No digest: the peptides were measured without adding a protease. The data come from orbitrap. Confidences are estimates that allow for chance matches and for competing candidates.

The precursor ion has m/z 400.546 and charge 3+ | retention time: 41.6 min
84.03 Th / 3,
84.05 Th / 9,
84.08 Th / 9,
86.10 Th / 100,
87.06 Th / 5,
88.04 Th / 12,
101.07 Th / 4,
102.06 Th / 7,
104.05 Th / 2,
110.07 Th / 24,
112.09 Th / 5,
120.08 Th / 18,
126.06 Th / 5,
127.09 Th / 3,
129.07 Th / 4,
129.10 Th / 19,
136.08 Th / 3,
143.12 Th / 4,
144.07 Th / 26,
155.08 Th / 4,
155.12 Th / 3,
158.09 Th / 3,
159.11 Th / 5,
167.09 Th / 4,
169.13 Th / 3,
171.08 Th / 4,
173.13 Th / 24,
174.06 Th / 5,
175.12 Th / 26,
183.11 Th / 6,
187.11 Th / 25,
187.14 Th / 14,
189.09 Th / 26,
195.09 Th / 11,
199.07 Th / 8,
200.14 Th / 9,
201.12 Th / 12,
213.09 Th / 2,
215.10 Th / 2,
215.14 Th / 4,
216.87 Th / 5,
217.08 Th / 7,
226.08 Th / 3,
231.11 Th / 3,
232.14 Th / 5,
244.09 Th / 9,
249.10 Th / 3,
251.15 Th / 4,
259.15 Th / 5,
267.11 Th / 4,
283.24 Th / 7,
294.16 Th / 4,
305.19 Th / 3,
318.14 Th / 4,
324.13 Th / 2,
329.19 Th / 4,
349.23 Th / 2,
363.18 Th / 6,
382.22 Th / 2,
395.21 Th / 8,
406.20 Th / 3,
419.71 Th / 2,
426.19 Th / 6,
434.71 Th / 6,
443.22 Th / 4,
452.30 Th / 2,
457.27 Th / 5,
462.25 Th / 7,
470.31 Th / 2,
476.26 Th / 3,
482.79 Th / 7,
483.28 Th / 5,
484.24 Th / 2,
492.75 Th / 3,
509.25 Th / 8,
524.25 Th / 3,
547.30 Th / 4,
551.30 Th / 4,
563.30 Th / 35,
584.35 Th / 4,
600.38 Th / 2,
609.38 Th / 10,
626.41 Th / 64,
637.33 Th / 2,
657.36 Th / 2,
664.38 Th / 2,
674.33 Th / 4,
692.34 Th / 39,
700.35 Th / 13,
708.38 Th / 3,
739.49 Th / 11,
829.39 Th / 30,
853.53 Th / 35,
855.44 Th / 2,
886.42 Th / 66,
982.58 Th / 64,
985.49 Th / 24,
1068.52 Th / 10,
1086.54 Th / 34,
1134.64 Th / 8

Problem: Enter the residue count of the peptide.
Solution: The peptide is 11 residues long.

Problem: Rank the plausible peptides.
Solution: ITVGHETVMGR (99%)

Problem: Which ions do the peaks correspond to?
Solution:
mz,ion
84.05,imm. E-18
86.10,imm. L/I
102.06,imm. E
104.05,imm. M
110.07,imm. H
112.09,imm. R-17
158.09,y1-17
167.09,int(GH-28)
173.13,int(TV-28)
175.12,y1
183.11,int(TV-18)
187.14,a2
195.09,int(GH)
201.12,int(TV)
215.14,b2
232.14,y2
249.10,int(HE-18)
267.11,int(HE)
294.16,int(VGH)
324.13,int(GHE)
363.18,y3
395.21,int(TVGH)
406.20,y7-18^2
434.71,y8-18^2
462.25,y4
484.24,y9-18^2
563.30,y5
637.33,b6
674.33,y6-18
692.34,y6
829.39,y7
886.42,y8
985.49,y9
1068.52,y10-18
1086.54,y10

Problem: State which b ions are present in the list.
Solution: b2 and b6.

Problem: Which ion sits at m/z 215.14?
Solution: Peak m/z 215.14 -> b2: the first 2 residues (IT), charge 1+.